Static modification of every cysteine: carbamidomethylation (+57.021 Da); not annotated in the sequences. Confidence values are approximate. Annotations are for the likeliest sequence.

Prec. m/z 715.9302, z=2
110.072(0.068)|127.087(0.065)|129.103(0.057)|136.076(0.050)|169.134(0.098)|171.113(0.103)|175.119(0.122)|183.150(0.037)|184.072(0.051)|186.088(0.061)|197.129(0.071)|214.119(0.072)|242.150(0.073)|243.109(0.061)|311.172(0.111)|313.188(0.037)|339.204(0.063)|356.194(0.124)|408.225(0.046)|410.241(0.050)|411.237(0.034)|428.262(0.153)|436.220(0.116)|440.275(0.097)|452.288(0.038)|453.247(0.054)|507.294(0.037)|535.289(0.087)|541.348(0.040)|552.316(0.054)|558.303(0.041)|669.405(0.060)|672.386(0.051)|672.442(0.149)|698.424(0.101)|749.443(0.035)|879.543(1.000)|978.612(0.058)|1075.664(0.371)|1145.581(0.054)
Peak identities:
  169.134 int PV-CO
  171.113 b2
  175.119 y1
  186.088 int AN
  197.129 int PV
  242.150 b3
  243.109 int GAN
  311.172 int NPV
  339.204 int PIQ
  356.194 b4
  408.225 int NPVP
  411.237 y4-NH3
  428.262 y4
  436.220 b5-NH3
  440.275 y8(2+)
  452.288 int PIQI
  453.247 b5
  535.289 b6-NH3
  541.348 y5
  552.316 b6
  669.405 y6
  879.543 y8
  978.612 y9
  1075.664 y10
Ranked matches:
#1 LGANPVPIQIPVGR, probability 99%
PTMs: none
Calculated monoisotopic mass: 1429.8405 Da
Mass error: +3.7 ppm
Explained intensity: 76%
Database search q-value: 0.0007
Protein: Elongation factor G (fusA, A0A0S4KTS3)
Taxon: Candidatus Nitrospira

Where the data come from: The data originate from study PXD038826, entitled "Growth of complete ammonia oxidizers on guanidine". The sample comes from Candidatus Nitrospira inopinata. Proteins were cut into peptides with trypsin. MS instrument: Q Exactive HF | fragmentation: HCD.